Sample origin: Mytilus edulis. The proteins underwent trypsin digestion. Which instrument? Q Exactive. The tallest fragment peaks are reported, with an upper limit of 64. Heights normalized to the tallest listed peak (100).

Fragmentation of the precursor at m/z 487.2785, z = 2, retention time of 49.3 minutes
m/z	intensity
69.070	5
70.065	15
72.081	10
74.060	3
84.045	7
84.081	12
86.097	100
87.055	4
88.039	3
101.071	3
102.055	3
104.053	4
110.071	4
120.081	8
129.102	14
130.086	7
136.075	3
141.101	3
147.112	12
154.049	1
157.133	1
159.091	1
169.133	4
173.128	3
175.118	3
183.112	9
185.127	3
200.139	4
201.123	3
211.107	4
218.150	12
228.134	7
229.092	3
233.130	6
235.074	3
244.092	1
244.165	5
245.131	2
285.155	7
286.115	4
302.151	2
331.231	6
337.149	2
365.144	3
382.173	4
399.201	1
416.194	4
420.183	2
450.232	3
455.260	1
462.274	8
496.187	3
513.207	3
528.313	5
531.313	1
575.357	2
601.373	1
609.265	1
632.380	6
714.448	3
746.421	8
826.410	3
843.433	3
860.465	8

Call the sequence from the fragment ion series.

For precursor m/z 487.2785 and charge 2+: neutral mass 972.542 Da.

y ions: C-terminus first, starting mass water plus a proton (19.018):
y1 147.112: +128.094 = K
y2 218.150: +71.038 = A
y3 331.231: +113.081 = L/I
y4 462.274: +131.043 = M
y5 575.357: +113.083 = L/I
y6 632.380: +57.023 = G
y7 746.421: +114.041 = N
y8 860.465: +114.044 = N
Subtract the last y ion from the whole peptide (MH+): 113.08 = L/I

b ladder from the N-terminus, baseline proton = 1.007:
b2 228.134: +227.127 = a gap consistent with A + R, or L/I + N, or Q + V
b4 399.201: +171.067 = a gap consistent with G + N

Peptide matched to the spectrum: INNGLMIAK, computed mass 972.543 Da. The mass differences alone cannot distinguish L from I.

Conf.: almost certain
Assigned peaks: 84.081 is K-NH3 immonium, 86.097 is L/I immonium, 87.055 is N immonium, 104.053 is M immonium, 129.102 is y(1)-H2O, 130.086 is y(1)-NH3, 147.112 is y(1), 157.133 is internal-IA-CO, 185.127 is internal-IA, 200.139 is a(2), 201.123 is y(2)-NH3, 211.107 is b(2)-NH3, 218.150 is y(2), 228.134 is b(2), 229.092 is internal-NN, 245.131 is internal-LM, 285.155 is internal-NGL, 286.115 is internal-NNG, 302.151 is internal-GLM, 331.231 is y(3), 382.173 is b(4)-NH3, 399.201 is b(4), 416.194 is internal-NGLM, 462.274 is y(4), 575.357 is y(5), 632.380 is y(6), 746.421 is y(7), 843.433 is y(8)-NH3, 860.465 is y(8)